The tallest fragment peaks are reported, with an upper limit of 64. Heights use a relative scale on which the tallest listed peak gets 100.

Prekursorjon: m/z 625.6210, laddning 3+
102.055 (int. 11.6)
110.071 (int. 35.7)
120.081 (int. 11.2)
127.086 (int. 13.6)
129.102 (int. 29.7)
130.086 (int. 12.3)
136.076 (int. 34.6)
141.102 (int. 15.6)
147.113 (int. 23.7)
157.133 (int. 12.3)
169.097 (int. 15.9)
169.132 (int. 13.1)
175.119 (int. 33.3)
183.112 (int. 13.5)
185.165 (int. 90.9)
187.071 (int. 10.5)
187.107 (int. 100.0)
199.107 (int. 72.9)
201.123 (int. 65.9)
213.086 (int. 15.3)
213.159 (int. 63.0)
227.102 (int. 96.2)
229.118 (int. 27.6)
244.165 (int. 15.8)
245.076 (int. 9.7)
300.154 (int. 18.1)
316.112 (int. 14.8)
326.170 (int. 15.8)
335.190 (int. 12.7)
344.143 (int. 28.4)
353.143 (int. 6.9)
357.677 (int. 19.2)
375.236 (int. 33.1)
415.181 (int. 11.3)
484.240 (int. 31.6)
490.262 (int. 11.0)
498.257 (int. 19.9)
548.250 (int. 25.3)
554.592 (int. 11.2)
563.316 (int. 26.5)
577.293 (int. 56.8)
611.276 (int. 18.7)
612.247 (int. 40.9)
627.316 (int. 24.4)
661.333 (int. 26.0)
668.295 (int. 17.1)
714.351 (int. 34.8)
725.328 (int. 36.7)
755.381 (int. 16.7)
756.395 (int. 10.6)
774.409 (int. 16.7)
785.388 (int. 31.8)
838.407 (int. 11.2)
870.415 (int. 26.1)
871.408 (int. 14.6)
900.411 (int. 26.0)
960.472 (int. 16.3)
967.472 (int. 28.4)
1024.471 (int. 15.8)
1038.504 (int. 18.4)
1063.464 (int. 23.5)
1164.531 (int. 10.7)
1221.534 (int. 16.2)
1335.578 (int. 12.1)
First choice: DVPEVNGTYDAHSDTVR (prob. 99%)
Molecular formula: C78H119N23O31
Mass error: -1.6 ppm
Explained intensity: 33%
Cleavages seen: 11 of 16
Observed mass: 1873.841 Da
Residues the ladder does not order: D1-V5, T15-V16
Matched peaks: 102.055 [imm. E] | 110.071 [imm. H] | 136.076 [imm. Y] | 175.119 [y_1+] | 187.107 [a_2+] | 326.170 [internal VPE] | 357.677 [y_6++] | 375.236 [y_3+] | 490.262 [y_4+] | 577.293 [y_5+] | 611.276 [y_11++] | 668.295 [y_12++] | 714.351 [y_6+] | 785.388 [y_7+] | 871.408 [y_16-H2O++] | 900.411 [y_8+] | 1063.464 [y_9+] | 1164.531 [y_10+] | 1221.534 [y_11+] | 1335.578 [y_12+]
Likely interfering peptide: VIAPDGTVYTSK (2+), giving 147.113 [y_1+] | 213.159 [b_2+] | 335.190 [y_3+] | 498.257 [y_4+] | 870.415 [y_8+] | 967.472 [y_9+] | 1038.504 [y_10+]

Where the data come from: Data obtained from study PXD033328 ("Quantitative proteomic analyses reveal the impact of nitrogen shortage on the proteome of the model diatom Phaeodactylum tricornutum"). Taxon: Phaeodactylum tricornutum. Recorded for this sample: strain: Pt1 CCMP2561; material: cells; time: 7 days. Enzymatic digestion was performed using trypsin. How were the spectra acquired? On Q Exactive HF, using HCD.